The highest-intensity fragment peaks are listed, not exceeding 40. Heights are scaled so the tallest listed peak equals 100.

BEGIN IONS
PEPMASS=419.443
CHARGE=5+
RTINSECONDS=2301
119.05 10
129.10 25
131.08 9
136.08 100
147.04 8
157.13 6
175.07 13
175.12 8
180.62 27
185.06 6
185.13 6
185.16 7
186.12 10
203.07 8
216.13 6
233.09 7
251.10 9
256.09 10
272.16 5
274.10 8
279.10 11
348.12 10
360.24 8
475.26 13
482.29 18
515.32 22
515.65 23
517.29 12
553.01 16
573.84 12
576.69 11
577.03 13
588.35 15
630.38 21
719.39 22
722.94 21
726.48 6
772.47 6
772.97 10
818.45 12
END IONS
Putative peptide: YDSALVGKLISKVMLDGKR
Reliability: high
PTMs: none | Elemental formula: C93H161N25O27S | Theoretical neutral mass: 2092.1714 Da | Share of listed intensity explained: 86% | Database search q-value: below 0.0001 | Organism: Akkermansia muciniphila | Measured neutral mass: 2092.179 Da | Residues whose order the peaks leave open: Y1-D2, G7-K8, S11-K12, G17-K18
Assignments: 136.08 is imm Y; 157.13 is internal AL-CO; 175.07 is internal DS-CO; 175.12 is y1; 180.62 is y3^2; 185.06 is internal DS-H2O; 185.13 is internal AL; 186.12 is internal GK; 203.07 is internal DS; 216.13 is internal SK; 251.10 is a2; 256.09 is internal DSA-H2O; 272.16 is internal SAL; 274.10 is internal DSA; 279.10 is b2; 348.12 is b3-H2O; 475.26 is y4; 482.29 is y13^3; 515.32 is y14^3; 515.65 is y14^3 13C; 517.29 is y9^2; 553.01 is y15^3; 573.84 is y10^2; 576.69 is y16^3; 577.03 is y16^3 13C; 588.35 is y5; 630.38 is y11^2; 719.39 is y6; 722.94 is y13^2; 772.47 is y14^2; 772.97 is y14^2 13C; 818.45 is y7

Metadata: Sample source (organism): Akkermansia muciniphila ATCC BAA-835. Conditions of this sample: strain: MucT (ATCC BAA-835); material: cells; medium: basal medium; treatment: vehicle control; time: 12 h. Protein digestion was performed with trypsin. Run on Orbitrap Exploris 480, fragmented with HCD.